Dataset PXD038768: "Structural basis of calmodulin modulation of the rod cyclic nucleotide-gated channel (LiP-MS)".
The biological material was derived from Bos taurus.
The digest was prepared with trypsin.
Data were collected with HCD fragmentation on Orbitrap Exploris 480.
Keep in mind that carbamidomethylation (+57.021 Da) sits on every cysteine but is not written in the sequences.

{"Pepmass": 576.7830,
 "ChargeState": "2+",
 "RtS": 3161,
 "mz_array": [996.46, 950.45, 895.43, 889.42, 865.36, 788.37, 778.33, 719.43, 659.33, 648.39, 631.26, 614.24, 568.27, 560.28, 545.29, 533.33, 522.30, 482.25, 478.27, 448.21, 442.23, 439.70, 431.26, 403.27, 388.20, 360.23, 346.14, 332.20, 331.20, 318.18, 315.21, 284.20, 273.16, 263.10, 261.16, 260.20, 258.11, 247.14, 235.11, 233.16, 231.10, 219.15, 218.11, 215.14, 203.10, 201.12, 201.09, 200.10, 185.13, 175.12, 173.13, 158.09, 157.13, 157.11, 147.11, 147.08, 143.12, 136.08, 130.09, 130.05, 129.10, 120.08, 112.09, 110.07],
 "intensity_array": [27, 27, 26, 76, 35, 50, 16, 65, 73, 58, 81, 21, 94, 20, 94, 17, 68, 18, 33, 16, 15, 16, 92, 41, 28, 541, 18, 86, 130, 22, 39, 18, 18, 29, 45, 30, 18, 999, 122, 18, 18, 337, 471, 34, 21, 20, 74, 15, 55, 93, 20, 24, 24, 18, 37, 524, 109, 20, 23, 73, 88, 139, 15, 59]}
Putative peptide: RNNMDFSIR
Confidence in the match: very likely, 90%
Other contenders: none in contention
Monoisotopic mass: 1151.5506 Da
Mass error: +0.8 ppm
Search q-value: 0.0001
Residues whose order the peaks leave open: N2-D5
Ion assignments: 175.12 is y1; 522.30 is y4; 996.46 is y8; 631.26 is b5; 778.33 is b6; 865.36 is b7; 157.11 is y1-H2O; 158.09 is y1-NH3; 614.24 is b5-NH3; 568.27 is precursor-NH3^2; 112.09 is R-NH3 immonium; 120.08 is F immonium